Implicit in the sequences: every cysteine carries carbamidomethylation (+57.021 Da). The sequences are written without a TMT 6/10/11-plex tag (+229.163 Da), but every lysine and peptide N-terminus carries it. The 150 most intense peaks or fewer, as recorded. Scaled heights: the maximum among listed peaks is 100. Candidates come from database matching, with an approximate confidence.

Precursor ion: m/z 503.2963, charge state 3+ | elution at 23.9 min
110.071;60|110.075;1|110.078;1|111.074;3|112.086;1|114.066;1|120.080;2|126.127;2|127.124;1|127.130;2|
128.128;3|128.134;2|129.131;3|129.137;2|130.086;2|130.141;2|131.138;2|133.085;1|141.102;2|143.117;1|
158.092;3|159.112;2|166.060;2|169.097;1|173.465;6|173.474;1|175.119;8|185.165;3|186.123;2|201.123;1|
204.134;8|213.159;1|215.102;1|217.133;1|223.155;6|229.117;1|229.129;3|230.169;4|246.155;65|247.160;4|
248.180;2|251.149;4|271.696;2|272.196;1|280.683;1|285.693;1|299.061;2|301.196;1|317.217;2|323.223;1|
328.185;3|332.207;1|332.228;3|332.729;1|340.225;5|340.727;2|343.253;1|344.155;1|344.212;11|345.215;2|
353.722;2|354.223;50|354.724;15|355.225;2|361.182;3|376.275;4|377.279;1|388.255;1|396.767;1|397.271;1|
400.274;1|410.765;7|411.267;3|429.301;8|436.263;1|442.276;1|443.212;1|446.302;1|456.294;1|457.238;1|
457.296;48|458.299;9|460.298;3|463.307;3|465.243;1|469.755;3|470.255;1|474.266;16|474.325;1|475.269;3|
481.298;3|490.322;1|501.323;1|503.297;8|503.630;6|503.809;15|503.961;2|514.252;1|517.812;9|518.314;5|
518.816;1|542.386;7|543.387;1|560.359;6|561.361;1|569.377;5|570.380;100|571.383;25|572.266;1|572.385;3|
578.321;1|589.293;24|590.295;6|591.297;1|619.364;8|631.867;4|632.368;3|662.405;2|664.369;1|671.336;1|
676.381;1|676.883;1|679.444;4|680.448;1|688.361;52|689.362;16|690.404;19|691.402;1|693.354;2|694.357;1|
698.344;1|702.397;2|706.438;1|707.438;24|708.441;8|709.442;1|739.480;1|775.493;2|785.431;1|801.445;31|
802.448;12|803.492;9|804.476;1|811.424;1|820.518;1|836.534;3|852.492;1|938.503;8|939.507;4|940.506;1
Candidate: NLIHIVDIDAR (secure)
Calculated monoisotopic mass: 1506.8721 Da
Precursor mass error: -3.3 ppm
Bonds covered: 10 of 10
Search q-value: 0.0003
Protein match: Nucleoporin NUP84 (NUP84, G0SER9)
Protein positions: 588-598
Order not shown by the fragments: none
Peak assignments: b3 at 570.380, y2 at 246.155, imm(H) at 110.071, y6 at 688.361, b4++ at 354.223, b2 at 457.296, y7 at 801.445, b3 isotope at 571.383, y5 at 589.293, b4 at 707.438, y4 at 474.266, y6 isotope at 689.362, b4++ isotope at 354.724, y7 isotope at 802.448, b1 at 344.212, b7++ at 517.812, b2 isotope at 458.299, b5-NH3 at 803.492, a2 at 429.301, y8 at 938.503, y1 at 175.119, prec+++ at 503.297, b4 isotope at 708.441, a3 at 542.386, b5++ at 410.765, int. IH-CO at 223.155, y5 isotope at 590.295, prec+++ isotope at 503.630, b7++ isotope at 518.314, b9++ at 631.867, y2 isotope at 247.160, y8 isotope at 939.507, a4 at 679.444, int. IH at 251.149, cleaved tag at 230.169, y4 isotope at 475.269, y8++ at 469.755, y2-NH3 at 229.129, int. IV-CO at 185.165, reporter at 128.128, imm(H) isotope at 111.074, b3 2nd isotope at 572.385, y1-NH3 at 158.092, int. IVD at 328.185, y3 at 361.182, b6++ at 460.298, reporter at 129.131, b9++ isotope at 632.368, b5++ isotope at 411.267, reporter at 128.134, b4++ 2nd isotope at 355.225, reporter at 129.137, reporter at 130.141, b1 isotope at 345.215, reporter at 126.127, reporter at 127.130, prec+++ 2nd isotope at 503.961, reporter at 131.138, y3-NH3 at 344.155, b7++ 2nd isotope at 518.816, reporter at 127.124, a3 isotope at 543.387, int. IV at 213.159, b5 at 820.518, int. HIVD at 465.243, int. VDID at 443.212, a4 isotope at 680.448, y8++ isotope at 470.255, int. DI at 229.117, int. DI-CO at 201.123, b4 2nd isotope at 709.442, y4-NH3 at 457.238, y8 2nd isotope at 940.506, int. VD at 215.102, y5-NH3 at 572.266, y6-NH3 at 671.336, y5 2nd isotope at 591.297, imm(R-NH3) at 112.086

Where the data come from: Sample species: Thermochaetoides thermophila. Experimental condition: strain: CGMCC 3.17990; material: mycelium; medium: CCM medium; time: 3 days growth; temperature: 30, 50 and 55 °C mixed in one TMT set; fraction: 6. Proteins were proteolysed with trypsin. How were the spectra acquired? On Q Exactive Plus, using HCD.